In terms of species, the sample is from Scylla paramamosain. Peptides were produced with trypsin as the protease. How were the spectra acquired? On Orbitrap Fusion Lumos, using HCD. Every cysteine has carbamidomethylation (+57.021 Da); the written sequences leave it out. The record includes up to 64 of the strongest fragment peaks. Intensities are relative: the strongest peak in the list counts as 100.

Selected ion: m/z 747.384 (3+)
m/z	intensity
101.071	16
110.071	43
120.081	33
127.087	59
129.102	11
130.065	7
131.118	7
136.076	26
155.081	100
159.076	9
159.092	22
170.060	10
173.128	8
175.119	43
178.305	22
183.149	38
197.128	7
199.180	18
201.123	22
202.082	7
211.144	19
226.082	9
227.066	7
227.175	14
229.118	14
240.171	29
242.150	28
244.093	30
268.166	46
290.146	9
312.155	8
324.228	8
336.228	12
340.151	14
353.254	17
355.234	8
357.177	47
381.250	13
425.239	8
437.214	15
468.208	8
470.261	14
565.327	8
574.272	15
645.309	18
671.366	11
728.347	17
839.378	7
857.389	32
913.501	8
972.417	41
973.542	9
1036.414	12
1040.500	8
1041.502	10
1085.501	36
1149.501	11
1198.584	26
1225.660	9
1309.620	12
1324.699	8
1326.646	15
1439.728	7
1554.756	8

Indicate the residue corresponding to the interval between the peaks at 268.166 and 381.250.
Gap 113.084: leucine or isoleucine (L/I), residue mass 113.084.

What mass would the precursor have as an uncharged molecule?
First m/z − 1.00728, then × 3: 2239.130 Da.

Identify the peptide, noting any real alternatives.
GPILLQDIQLLDEM[+15.9949]AHFDR - 0.99

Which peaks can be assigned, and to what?
175.119 is y1 +R | 290.146 is y2 +D | 437.214 is y3 +F | 574.272 is y4 +H | 645.309 is y5 +A | 1036.414 is y8 +DEM[+15.9949] | 1149.501 is y9 +L | 155.081 is b2 +GP | 268.166 is b3 +I | 381.250 is b4 +L | 728.347 is y6-CH4SO | 857.389 is y7-CH4SO | 972.417 is y8-CH4SO | 1085.501 is y9-CH4SO | 1198.584 is y10-CH4SO | 1326.646 is y11-CH4SO | 1439.728 is y12-CH4SO | 1554.756 is y13-CH4SO | 127.087 is a2 | 240.171 is a3 | 353.254 is a4 | 324.228 is int(PIL) | 355.234 is int(LLQ) | 357.177 is int(LQD) | 470.261 is int(LLQD) | 101.071 is immonium Q | 110.071 is immonium H | 120.081 is immonium F

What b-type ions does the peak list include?
b2, b3 and b4.

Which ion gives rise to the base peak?
Ion b2 is the peak at m/z 155.081: the first 2 residues (GP), charge 1+.

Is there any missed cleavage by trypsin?
No, none.

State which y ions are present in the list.
y1, y2, y3, y4, y5, y8 and y9.